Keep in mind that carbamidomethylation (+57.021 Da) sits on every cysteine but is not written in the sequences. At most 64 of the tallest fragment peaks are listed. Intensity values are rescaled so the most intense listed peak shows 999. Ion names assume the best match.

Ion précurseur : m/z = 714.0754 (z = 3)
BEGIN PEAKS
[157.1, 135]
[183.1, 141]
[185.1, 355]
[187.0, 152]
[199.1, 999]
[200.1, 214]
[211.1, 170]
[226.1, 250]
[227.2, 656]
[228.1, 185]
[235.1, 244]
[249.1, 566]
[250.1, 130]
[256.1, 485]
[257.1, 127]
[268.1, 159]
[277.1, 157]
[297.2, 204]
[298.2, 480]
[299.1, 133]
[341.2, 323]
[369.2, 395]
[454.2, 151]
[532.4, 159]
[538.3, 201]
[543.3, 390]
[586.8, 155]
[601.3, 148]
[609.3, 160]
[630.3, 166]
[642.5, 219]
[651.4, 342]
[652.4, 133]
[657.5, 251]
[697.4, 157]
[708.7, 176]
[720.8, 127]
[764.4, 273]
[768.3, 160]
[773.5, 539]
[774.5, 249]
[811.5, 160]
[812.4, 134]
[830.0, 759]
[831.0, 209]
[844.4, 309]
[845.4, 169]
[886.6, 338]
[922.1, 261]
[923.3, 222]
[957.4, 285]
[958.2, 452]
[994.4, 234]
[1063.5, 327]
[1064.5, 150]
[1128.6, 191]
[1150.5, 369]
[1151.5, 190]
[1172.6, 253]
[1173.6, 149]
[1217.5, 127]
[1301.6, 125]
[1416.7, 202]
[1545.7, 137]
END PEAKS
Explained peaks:
  185.1 b4++
  199.1 a2
  226.1 y2
  227.2 b2
  297.2 y3
  298.2 b3
  341.2 a4
  369.2 b4
  538.3 y5
  586.8 y12++
  642.5 y13-H2O++
  651.4 y6
  652.4 y6 iso1
  697.4 b14++
  764.4 y15-H2O++
  773.5 y15++
  811.5 a8
  830.0 y16++
  886.6 y17++
  922.1 y18++
  957.4 y19++
  958.2 b19++
  1172.6 y12
  1173.6 y12 iso1
  1301.6 y13
  1416.7 y14
  1545.7 y15
Rank 1: LLAALLEDEGGSGR[Label:13C(6)15N(4)]PLLQAAK[Label:13C(6)15N(2)], probability 99%
Modified residues: a heavy SILAC label on R14 and a heavy SILAC label on K21
Molecular formula: C81[13C]12H160N20[15N]6O30
Theoretical neutral mass: 2139.2018 Da
Intensity explained: 53%
Bonds covered: 13 of 20
Neutral mass: 2139.204 Da
Order not fixed by the main ion series: G10-R14, L17-Q18, A20-K21

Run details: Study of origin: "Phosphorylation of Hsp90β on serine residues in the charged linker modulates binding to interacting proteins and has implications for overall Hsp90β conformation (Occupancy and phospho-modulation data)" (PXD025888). The sample under study is from Homo sapiens. Measurements were performed with Orbitrap Fusion as the instrument. Fragment masses are of low resolution, good to about 0.5 m/z.